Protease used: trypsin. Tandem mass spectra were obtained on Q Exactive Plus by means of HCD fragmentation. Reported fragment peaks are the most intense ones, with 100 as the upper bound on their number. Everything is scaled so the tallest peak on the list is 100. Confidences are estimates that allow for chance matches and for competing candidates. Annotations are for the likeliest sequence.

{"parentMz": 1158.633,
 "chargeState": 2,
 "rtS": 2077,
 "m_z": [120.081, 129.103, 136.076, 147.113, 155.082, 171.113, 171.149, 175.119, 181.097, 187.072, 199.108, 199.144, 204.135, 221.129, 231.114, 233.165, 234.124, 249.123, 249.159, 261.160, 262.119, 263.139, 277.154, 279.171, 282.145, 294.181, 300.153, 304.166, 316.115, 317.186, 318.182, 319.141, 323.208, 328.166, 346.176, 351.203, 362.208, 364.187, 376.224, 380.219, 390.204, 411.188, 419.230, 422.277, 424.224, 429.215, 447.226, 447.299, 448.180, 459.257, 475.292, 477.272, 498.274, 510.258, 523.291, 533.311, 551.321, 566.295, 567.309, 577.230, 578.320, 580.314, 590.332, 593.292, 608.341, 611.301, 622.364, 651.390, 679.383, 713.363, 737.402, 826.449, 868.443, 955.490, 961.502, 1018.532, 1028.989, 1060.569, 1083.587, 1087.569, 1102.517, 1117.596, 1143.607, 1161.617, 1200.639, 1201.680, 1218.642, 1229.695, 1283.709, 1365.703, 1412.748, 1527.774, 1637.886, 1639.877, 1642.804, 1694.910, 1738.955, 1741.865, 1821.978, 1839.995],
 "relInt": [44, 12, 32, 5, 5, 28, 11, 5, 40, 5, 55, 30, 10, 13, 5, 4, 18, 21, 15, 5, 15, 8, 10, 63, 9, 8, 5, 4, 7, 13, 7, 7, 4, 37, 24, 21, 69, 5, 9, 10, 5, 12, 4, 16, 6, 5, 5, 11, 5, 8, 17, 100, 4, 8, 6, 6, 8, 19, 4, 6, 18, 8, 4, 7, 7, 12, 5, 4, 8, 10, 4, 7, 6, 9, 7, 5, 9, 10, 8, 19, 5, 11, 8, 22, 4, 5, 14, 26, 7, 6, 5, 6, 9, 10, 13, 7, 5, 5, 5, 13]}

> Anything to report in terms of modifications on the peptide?
No.

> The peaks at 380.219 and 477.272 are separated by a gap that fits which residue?
The gap amounts to 97.053; the matching residue is proline (P) at residue mass 97.053.

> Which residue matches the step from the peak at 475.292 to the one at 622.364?
The observed gap, 147.072, agrees with the residue mass of phenylalanine (F), 147.068.

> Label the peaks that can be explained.
120.08 -> imm. F | 136.08 -> imm. Y | 171.15 -> a2 | 199.14 -> b2 | 261.16 -> y2-H2O | 279.17 -> y2 | 282.15 -> int TPT-H2O | 294.18 -> int PPV | 300.15 -> int TPT | 318.18 -> int IFG | 328.17 -> int PTF-H2O | 346.18 -> int PTF | 351.20 -> int GPPV | 362.21 -> b3 | 376.22 -> int VYI | 380.22 -> y3 | 411.19 -> int PPTD | 422.28 -> int PPVK | 424.22 -> int YIF | 447.23 -> int TPTF | 447.30 -> a4 | 459.26 -> y4-H2O | 475.29 -> b4 | 477.27 -> y4 | 510.26 -> int PPTDV | 523.29 -> int VYIF | 551.32 -> int PPVKE | 578.32 -> y5 | 611.30 -> int PPTDVT | 622.36 -> b5 | 651.39 -> a6 | 679.38 -> b6 | 1087.57 -> y10 | 1229.70 -> b11 | 1637.89 -> y15 | 1639.88 -> b15 | 1694.91 -> y16 | 1738.96 -> b16 | 1821.98 -> b17-H2O | 1840.00 -> b17

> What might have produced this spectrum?
VVYIFGPPVKEPPTDVTPTFL
Match confidence: 99%
Other candidates: none found

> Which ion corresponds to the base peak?
What appears at m/z 477.272 is y4, namely the last 4 residues (PTFL), charge 1+.

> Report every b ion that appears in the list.
b2, b3, b4, b5, b6, b11, b15, b16 and b17.